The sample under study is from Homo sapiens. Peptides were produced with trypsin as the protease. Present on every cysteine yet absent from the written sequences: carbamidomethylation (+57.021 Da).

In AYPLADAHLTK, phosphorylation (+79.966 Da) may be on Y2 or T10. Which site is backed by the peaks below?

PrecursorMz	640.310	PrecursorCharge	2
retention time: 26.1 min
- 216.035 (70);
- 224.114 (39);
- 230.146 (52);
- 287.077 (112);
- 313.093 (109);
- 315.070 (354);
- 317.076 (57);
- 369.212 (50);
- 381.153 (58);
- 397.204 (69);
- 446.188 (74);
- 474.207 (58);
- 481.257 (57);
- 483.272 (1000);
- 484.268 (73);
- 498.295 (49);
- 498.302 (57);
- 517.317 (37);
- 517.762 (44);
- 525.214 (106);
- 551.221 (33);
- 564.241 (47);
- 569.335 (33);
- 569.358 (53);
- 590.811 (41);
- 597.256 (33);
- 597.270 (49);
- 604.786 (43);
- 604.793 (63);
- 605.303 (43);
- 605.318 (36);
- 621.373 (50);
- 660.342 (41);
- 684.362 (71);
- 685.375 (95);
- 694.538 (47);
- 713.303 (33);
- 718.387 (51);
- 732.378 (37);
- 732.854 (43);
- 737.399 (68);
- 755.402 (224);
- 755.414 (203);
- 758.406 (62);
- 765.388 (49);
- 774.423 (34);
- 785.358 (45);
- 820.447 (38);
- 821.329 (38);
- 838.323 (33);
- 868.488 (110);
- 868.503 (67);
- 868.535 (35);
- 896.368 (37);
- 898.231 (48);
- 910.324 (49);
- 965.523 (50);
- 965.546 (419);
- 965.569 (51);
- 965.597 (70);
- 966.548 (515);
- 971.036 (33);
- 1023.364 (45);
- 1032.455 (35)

Y2 accounts for b2 at 315.070, y9++ at 483.272 and y9 at 965.546, which T10 cannot do. The answer is Y2, corresponding to AY(ph)PLADAHLTK.

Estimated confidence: 99%
Peak annotations: 230.146 (y2-H2O) | 287.077 (a2) | 315.070 (b2) | 397.204 (int(PLAD)) | 483.272 (y9++) | 498.302 (y4) | 525.214 (b4) | 569.335 (y5) | 604.786 (y10++) | 605.303 (int(PLADAH)) | 684.362 (y6) | 737.399 (y7-H2O) | 755.402 (y7) | 868.488 (y8) | 965.546 (y9) | 1032.455 (b9)